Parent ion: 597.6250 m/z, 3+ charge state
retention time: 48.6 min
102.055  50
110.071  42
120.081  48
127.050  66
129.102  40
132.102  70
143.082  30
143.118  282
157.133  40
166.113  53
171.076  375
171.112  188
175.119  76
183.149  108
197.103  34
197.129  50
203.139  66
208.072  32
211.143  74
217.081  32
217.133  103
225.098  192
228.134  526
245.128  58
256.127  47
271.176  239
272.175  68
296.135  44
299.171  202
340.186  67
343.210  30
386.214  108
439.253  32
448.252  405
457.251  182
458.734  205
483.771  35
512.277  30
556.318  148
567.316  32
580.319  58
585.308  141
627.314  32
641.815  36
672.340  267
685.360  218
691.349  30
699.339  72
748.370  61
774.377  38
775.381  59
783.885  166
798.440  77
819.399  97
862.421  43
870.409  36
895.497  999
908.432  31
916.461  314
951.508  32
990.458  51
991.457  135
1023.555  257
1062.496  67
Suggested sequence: SHANVVFQPSYDDRR (prob. 90%)
Molecular formula: C77H115N25O25 | Precursor error: +2.0 ppm | Matched intensity: 11% | Neutral mass: 1789.853 Da
Fragment ions:
110.071 imm(H)
120.081 imm(F)
166.113 y2++
175.119 y1
197.103 a2
225.098 b2
296.135 b3
641.815 y10++
691.349 y11++
748.370 y12++
775.381 y13-NH3++
783.885 y13++
908.432 y7

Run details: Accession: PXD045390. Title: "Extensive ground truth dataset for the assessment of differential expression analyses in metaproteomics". Proteolytic enzyme: trypsin. Data were collected with HCD fragmentation on Orbitrap Exploris 480.